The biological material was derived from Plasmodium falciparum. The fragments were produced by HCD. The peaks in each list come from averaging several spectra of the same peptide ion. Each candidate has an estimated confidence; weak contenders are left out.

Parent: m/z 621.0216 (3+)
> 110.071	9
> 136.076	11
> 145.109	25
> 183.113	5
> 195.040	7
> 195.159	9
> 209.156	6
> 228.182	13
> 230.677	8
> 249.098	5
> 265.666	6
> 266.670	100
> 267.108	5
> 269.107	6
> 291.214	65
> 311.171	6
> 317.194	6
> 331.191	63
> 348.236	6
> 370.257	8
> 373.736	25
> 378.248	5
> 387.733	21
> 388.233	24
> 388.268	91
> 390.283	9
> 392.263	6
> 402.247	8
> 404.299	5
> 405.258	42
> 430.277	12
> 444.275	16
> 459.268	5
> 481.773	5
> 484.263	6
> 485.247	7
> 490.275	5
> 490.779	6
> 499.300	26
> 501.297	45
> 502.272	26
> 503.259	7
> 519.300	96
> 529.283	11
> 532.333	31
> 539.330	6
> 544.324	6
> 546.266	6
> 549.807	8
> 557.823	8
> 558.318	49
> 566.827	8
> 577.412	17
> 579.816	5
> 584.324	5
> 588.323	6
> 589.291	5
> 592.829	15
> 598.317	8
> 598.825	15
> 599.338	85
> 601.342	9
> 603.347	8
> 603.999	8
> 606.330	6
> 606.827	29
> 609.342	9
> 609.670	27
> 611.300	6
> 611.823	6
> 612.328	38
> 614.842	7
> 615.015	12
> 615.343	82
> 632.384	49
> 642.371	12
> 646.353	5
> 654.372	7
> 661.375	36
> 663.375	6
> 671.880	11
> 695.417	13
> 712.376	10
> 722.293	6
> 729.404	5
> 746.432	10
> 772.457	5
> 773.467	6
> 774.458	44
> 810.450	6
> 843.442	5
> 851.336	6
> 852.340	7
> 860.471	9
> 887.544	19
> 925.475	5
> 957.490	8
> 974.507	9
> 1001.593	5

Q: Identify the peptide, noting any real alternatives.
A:
1. (+144.10)-K(+144.10)DEIINNNLNNK(+144.10)	0.99

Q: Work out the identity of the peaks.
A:
266.670 → b2++
519.300 → y3
615.343 → b8++
291.214 → y1
331.191 → b3++
558.318 → b7++
632.384 → y4
501.297 → b6++
774.458 → b4
405.258 → y2
661.375 → b3
532.333 → b2
606.827 → b8-NH3++
502.272 → y3-NH3
145.109 → intact tag
388.233 → y2-NH3
387.733 → b4++
887.544 → b5
444.275 → b5++
615.015 → prec-H2O+++
671.880 → b9++
746.432 → y5
860.471 → y6
974.507 → y7
549.807 → b7-NH3++
957.490 → y7-NH3
209.156 → b1++
606.330 → b8-H2O++
843.442 → y6-NH3
729.404 → y5-NH3
1001.593 → b6